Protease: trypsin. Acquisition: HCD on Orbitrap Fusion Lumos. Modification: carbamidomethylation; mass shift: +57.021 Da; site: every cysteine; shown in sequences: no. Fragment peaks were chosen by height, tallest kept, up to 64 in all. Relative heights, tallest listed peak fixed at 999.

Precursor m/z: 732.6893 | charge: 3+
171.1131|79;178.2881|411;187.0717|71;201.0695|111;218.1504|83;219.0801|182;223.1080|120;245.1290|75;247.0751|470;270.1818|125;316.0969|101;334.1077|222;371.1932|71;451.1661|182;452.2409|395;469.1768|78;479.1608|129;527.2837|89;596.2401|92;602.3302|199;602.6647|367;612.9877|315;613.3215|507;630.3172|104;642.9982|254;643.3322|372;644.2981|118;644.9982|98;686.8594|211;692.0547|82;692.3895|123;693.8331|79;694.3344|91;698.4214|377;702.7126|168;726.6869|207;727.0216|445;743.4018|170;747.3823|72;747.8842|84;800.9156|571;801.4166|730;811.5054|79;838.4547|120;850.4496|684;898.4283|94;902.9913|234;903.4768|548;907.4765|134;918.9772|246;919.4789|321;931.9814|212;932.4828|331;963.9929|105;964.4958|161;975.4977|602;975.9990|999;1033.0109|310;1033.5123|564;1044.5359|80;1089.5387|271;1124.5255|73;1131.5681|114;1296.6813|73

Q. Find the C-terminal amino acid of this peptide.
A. Lysine, K.

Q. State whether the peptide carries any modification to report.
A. No.

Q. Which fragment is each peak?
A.
218.1504,y2
219.0801,a2
247.0751,b2
316.0969,b3-H2O
334.1077,b3
479.1608,b4-H2O
596.2401,b5
630.3172,y12^2
686.8594,y13^2
726.6869,precursor-H2O^3
727.0216,precursor-NH3^3
743.4018,y14^2
800.9156,y15^2
801.4166,y15^2 M+1
850.4496,y8
907.4765,y9
931.9814,y17^2
932.4828,y17^2 M+1
975.4977,y18^2
975.9990,y18^2 M+1
1033.0109,y19^2
1033.5123,y19^2 M+1
1044.5359,y10
1131.5681,y11

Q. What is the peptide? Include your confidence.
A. MDSYVDLLQSHGGSMIMLAK, probability 0.99

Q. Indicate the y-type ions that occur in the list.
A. y2, y8, y9, y10, y11, y12, y13, y14, y15, y17, y18 and y19.